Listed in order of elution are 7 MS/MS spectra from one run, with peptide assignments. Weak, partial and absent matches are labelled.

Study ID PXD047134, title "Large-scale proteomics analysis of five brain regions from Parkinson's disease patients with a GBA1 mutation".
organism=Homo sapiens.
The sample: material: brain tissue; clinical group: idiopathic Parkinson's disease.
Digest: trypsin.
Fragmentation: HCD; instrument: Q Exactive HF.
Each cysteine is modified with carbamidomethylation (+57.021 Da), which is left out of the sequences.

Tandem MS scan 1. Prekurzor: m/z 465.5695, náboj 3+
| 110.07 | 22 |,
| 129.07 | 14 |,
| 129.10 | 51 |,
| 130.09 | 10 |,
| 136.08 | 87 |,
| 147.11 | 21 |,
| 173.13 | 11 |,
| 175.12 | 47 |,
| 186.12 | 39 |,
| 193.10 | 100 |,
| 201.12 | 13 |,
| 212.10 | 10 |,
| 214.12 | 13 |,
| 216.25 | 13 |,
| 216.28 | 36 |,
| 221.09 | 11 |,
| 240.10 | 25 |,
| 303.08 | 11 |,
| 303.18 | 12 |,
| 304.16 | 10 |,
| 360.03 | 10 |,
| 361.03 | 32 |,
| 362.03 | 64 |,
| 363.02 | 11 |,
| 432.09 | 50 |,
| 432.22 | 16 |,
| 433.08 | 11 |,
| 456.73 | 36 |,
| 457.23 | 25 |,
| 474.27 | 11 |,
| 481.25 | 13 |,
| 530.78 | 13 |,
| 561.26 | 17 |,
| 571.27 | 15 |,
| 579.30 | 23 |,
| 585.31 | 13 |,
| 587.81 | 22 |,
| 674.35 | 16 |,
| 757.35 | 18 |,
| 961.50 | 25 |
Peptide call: GYNVNDEKAKEK (confidence 90%)
What each peak is: 147.11 [y1]; 961.50 [y8]; 481.25 [y8²⁺]; 530.78 [y9²⁺]; 587.81 [y10²⁺]; 221.09 [b2]; 129.10 [y1-H2O]; 130.09 [y1-NH3]; 579.30 [y10-NH3²⁺]; 193.10 [a2]; 136.08 [imm. Y]

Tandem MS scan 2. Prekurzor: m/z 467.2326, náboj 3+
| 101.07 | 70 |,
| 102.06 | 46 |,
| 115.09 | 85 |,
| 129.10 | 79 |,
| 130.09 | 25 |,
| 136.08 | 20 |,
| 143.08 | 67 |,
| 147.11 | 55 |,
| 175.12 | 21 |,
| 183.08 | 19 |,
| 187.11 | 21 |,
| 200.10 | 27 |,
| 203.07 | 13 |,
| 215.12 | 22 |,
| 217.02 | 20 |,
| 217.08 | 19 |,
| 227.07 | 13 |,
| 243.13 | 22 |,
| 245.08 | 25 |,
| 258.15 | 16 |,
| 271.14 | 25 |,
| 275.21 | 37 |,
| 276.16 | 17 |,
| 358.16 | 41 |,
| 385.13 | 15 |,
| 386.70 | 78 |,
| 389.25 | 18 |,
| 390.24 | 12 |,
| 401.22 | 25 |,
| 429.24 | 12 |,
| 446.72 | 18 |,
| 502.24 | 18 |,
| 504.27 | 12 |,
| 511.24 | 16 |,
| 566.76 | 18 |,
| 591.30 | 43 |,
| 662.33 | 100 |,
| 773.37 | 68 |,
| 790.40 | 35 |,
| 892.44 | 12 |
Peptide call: TGEKPNGSVEPER (confidence 90%)
What each peak is: 175.12 [y1]; 401.22 [y3]; 773.37 [y7]; 102.06 [imm. E]

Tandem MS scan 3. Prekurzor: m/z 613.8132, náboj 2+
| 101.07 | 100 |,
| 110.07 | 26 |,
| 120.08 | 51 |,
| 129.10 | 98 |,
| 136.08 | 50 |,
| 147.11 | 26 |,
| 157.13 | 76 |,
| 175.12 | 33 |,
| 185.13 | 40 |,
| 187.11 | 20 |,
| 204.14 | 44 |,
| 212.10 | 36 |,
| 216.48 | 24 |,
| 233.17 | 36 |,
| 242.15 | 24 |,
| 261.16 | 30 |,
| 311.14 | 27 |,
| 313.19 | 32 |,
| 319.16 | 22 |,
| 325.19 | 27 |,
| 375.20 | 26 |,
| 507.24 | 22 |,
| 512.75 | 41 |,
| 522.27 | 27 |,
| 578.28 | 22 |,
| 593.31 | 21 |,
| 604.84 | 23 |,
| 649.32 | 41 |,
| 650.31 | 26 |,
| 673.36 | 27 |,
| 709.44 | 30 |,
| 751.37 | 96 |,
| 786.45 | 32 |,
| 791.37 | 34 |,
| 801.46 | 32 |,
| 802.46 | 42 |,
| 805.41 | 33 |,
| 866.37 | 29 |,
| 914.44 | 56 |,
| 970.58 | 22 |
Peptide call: ALQYGTAFGNGK (confidence 99%)
What each peak is: 147.11 [y1]; 204.14 [y2]; 375.20 [y4]; 522.27 [y5]; 593.31 [y6]; 751.37 [y8]; 914.44 [y9]; 185.13 [b2]; 313.19 [b3]; 129.10 [y1-H2O]; 187.11 [y2-NH3]; 512.75 [y10-H2O²⁺]; 157.13 [a2]; 242.15 [LQ internal]; 101.07 [imm. Q]; 120.08 [imm. F]; 136.08 [imm. Y]

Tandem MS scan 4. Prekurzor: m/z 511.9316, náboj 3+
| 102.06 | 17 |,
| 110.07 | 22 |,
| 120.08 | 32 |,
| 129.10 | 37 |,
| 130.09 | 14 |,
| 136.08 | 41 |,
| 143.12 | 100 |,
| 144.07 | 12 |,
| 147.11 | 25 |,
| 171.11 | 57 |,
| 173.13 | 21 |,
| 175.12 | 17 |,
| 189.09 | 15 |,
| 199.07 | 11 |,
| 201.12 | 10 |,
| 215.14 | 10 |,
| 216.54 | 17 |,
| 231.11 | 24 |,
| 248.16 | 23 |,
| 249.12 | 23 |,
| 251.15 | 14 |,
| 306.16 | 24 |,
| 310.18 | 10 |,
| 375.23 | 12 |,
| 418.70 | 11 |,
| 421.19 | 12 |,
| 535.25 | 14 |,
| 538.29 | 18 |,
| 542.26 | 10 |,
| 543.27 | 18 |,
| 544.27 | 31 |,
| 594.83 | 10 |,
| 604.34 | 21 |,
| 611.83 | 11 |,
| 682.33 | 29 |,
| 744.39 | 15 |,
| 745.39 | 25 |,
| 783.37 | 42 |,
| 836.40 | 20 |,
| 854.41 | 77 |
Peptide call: DTEIDDLKTQLSR (confidence 90%)
What each peak is: 175.12 [y1]; 604.34 [y5]; 538.29 [y9²⁺]; 594.83 [y10²⁺]; 199.07 [b2-H2O]; 189.09 [a2]; 102.06 [imm. E]
Probably co-isolated: GLATFCLDK [z=2] - 147.11 [y1]; 171.11 [b2]; 535.25 [y4]; 682.33 [y5]; 783.37 [y6]; 854.41 [y7]

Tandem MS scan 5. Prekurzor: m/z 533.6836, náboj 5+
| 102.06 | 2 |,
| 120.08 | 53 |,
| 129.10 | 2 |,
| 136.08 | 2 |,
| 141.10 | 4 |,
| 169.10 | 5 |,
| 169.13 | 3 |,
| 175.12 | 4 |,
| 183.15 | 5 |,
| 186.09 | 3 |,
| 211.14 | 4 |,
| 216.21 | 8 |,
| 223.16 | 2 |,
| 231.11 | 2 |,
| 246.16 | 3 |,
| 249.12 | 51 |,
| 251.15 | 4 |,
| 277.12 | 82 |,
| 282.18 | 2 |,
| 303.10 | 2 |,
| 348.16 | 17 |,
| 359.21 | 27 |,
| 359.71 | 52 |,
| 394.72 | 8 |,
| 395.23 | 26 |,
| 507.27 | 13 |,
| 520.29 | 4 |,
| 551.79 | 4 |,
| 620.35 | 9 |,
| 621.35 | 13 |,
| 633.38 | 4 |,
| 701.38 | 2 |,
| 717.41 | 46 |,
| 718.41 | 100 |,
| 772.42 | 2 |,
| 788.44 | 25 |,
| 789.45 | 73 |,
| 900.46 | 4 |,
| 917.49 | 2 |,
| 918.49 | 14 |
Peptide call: HIPTALPVSGTLSSSNPDLLQSHHR (confidence 60%)
What each peak is: 175.12 [y1]; 551.79 [y9²⁺]; 251.15 [b2]; 520.29 [b5]; 633.38 [b6]; 223.16 [a2]
Probably co-isolated: FEAPLFNAR [z=2] - 246.16 [y2]; 277.12 [b2]; 348.16 [b3]; 507.27 [y4]; 620.35 [y5]; 717.41 [y6]; 788.44 [y7]; 917.49 [y8]

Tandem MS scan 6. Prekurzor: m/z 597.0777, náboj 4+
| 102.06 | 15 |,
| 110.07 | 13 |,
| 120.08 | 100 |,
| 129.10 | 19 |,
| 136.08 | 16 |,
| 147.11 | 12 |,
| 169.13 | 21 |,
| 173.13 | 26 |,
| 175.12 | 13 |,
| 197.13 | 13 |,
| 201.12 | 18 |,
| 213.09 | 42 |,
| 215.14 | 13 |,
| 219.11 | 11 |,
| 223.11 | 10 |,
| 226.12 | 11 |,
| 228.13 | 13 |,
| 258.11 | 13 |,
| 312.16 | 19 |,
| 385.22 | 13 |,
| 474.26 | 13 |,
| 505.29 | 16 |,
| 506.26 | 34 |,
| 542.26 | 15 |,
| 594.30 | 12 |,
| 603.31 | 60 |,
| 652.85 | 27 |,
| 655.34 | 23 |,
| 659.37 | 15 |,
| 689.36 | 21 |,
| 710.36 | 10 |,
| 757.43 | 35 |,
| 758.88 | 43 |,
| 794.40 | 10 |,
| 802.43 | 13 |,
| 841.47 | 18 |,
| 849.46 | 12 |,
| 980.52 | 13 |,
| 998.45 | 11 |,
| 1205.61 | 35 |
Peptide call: SSTVSLEPAPVTVHIDHLVVER (confidence 60%)
What each peak is: 175.12 [y1]; 659.37 [y11²⁺]; 757.43 [y13²⁺]; 505.29 [y13³⁺]; 841.47 [y15²⁺]; 385.22 [y3-H2O]; 849.46 [y7-H2O]; 258.11 [b3-H2O]; 102.06 [imm. E]; 110.07 [imm. H]

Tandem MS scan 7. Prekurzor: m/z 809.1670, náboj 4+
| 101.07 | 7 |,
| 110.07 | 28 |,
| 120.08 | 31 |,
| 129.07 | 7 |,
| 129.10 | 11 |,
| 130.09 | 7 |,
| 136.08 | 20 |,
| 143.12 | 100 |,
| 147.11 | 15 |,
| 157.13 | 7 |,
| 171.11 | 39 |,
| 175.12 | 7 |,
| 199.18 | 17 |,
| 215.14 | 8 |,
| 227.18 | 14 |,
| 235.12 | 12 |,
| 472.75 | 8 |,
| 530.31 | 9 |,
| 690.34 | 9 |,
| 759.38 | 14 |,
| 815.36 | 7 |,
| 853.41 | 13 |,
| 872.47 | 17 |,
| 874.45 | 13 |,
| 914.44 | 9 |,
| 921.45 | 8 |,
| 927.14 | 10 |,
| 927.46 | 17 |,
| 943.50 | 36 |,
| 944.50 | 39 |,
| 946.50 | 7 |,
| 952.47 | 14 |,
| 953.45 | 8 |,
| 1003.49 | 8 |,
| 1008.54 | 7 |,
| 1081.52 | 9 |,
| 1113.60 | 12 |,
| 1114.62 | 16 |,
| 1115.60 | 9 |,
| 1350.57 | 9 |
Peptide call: ILTQPHFMALLQTHDVVAHEVYSDEALR (confidence 90%)
What each peak is: 175.12 [y1]; 690.34 [y6]; 853.41 [y7]; 952.47 [y8]; 1081.52 [y9]; 227.18 [b2]; 1008.54 [b18²⁺]; 199.18 [a2]; 101.07 [imm. Q]; 110.07 [imm. H]; 120.08 [imm. F]; 136.08 [imm. Y]